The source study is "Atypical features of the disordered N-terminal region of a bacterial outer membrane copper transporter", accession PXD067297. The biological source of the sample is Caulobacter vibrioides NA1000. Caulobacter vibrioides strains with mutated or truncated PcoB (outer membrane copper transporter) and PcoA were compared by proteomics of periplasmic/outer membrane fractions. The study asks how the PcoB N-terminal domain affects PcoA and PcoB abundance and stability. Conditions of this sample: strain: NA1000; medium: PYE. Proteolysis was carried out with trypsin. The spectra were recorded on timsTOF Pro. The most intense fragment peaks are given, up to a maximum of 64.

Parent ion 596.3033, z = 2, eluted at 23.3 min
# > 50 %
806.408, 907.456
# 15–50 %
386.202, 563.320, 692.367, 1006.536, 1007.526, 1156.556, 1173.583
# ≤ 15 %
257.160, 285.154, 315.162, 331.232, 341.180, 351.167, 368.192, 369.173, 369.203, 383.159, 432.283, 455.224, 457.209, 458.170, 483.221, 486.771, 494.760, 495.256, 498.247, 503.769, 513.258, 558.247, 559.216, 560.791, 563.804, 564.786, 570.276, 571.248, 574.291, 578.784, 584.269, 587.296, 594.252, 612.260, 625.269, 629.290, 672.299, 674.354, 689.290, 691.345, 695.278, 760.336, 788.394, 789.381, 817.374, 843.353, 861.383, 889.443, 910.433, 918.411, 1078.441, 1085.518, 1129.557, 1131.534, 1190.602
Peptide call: ANVTNEMTIAK
Confidence in the match: high, 99%
Could also be: none
Chemical formula: C49H86N14O18S; Share of listed intensity explained: 67%; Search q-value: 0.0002; Precursor neutral mass: 1190.592 Da; Specificity: one end was not made by the enzyme; Order taken from the database: I9-K11
Peak assignments: 257.160 -> a3 | 285.154 -> b3 | 331.232 -> y3 | 368.192 -> b4-H2O | 369.173 -> b4-NH3 | 386.202 -> b4 | 432.283 -> y4 | 483.221 -> b5-NH3 | 494.760 -> y9-H2O(2+) | 495.256 -> y9-NH3(2+) | 503.769 -> y9(2+) | 560.791 -> y10(2+) | 563.320 -> y5 | 587.296 -> prec-H2O(2+) | 612.260 -> b6-NH3 | 629.290 -> b6 | 674.354 -> y6-H2O | 692.367 -> y6 | 760.336 -> b7 | 788.394 -> y7-H2O | 789.381 -> y7-NH3 | 806.408 -> y7 | 843.353 -> b8-H2O | 861.383 -> b8 | 889.443 -> y8-H2O | 907.456 -> y8 | 1006.536 -> y9